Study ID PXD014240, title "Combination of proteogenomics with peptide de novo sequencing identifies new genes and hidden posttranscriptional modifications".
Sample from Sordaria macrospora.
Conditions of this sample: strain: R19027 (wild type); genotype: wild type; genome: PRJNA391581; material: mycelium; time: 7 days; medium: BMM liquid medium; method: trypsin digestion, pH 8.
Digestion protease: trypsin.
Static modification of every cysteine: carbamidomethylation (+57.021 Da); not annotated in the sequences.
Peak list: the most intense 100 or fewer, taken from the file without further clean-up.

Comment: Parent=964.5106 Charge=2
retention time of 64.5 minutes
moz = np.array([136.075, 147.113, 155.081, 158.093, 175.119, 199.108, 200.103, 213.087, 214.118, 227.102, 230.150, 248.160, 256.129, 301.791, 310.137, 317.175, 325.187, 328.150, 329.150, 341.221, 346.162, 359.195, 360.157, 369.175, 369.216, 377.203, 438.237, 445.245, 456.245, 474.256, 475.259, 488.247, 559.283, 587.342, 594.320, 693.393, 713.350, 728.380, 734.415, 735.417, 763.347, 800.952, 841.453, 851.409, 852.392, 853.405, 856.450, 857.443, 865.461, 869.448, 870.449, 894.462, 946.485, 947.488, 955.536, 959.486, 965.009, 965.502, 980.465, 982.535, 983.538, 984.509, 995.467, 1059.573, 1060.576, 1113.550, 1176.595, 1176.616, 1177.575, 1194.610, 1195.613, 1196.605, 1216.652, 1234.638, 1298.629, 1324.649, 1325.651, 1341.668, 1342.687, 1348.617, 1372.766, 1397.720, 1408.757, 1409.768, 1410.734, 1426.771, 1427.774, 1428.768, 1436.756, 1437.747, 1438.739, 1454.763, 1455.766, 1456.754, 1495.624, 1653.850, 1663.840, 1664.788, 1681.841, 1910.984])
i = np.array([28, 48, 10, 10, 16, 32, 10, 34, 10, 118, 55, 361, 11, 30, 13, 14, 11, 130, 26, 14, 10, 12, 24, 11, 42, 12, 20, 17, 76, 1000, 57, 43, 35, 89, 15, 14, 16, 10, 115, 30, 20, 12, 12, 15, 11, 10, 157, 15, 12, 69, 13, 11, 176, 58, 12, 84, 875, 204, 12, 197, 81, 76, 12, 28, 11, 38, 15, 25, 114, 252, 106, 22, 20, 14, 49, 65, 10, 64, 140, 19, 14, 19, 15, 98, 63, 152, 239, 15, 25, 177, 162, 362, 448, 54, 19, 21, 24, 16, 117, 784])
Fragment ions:
147.113 → y(1)
248.160 → y(2)
377.203 → y(3)
474.256 → y(4)
587.342 → y(5)
734.415 → y(6)
946.485 → y(8)
1059.573 → y(9)
200.103 → b(2)
329.150 → b(3)
713.350 → b(6)
869.448 → b(8)
982.535 → b(9)
1194.610 → b(11)
1341.668 → b(12)
1454.763 → b(13)
230.150 → y(2)-H2O
359.195 → y(3)-H2O
456.245 → y(4)-H2O
856.450 → y(15)-NH3 2+
1176.595 → b(11)-H2O
1177.575 → b(11)-NH3
1324.649 → b(12)-NH3
1436.756 → b(13)-H2O
1437.747 → b(13)-NH3
1663.840 → b(15)-NH3
841.453 → a(8)
1426.771 → a(13)
199.108 → internal-PE-CO
213.087 → internal-PD
227.102 → internal-PE
310.137 → internal-PET-H2O
328.150 → internal-PET
360.157 → internal-PDF
475.259 → y(4) isotope
735.417 → y(6) isotope
870.449 → b(8) isotope
947.488 → y(8) isotope
983.538 → b(9) isotope
1060.576 → y(9) isotope
1195.613 → b(11) isotope
1325.651 → b(12)-NH3 isotope
1427.774 → a(13) isotope
1428.768 → a(13) 2nd isotope
1438.739 → b(13)-NH3 isotope
1455.766 → b(13) isotope
First choice: QAEIDRGVLPDFLPETK
Confidence: 0.99
Formula: C86H138N22O28
Error: +0.8 ppm
Share of listed intensity explained: 62%
From protein: Malate synthase (SMACR_05223, A0A8S8ZTF3)
Order not fixed by the main ion series: Q1-A2, I4-R6, G7-V8, P10-D11